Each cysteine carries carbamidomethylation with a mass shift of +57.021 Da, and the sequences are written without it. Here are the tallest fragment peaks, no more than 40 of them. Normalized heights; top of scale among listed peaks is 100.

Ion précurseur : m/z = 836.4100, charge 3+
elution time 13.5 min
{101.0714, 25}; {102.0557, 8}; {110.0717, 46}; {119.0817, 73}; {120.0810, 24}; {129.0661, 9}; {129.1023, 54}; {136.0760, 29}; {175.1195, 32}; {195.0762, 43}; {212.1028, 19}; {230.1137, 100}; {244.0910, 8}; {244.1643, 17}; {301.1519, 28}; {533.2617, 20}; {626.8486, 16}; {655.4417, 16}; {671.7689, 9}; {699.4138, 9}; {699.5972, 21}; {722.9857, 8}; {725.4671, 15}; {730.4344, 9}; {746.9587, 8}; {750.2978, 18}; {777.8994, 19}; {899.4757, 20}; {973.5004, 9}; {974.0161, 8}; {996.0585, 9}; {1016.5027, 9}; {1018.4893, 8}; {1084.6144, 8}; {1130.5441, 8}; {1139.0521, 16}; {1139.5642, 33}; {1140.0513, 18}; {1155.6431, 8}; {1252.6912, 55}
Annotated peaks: 244.1643 y2 +PK; 699.4138 y6; 1084.6144 y10; 1155.6431 y11 +A; 1252.6912 y12 +P; 626.8486 y12 2+; 1016.5027 y19 2+; 1139.0521 y22 2+ +ASS; 230.1137 b2 +TQ; 301.1519 b3 +A; 129.1023 y1-H2O; 1130.5441 y22-NH3 2+; 212.1028 b2-H2O; 101.0714 imm. Q; 102.0557 imm. E; 120.0810 imm. F
Top hit: TQASSSFQDSSQPAGKAEGIREPK at M+1 [good]
Modified residues: none
Elemental formula: C104H168N32O40
Theoretical neutral mass: 2505.2096 Da
Intensity explained: 45%
Cleavages seen: 8 of 23
Protein: 28S rRNA (cytosine(4447)-C(5))-methyltransferase (NOP2, P46087)
Location: 670-693
Organism: Homo sapiens
Neutral mass: 2506.208 Da (M+1 peak)
Order taken from the database: T1-Q2, S6-Q12, G15-E18, G19-E22, P23-K24

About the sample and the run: The origin of the sample is Homo sapiens. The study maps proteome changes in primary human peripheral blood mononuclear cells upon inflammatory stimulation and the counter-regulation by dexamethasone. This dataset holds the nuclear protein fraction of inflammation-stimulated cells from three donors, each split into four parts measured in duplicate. Sample details: material: peripheral blood mononuclear cells; treatment: inflammatory stimulation; extract: nuclear proteins; method: Q Exactive LC-MS/MS. Protein cleavage by trypsin. Frag. method: HCD.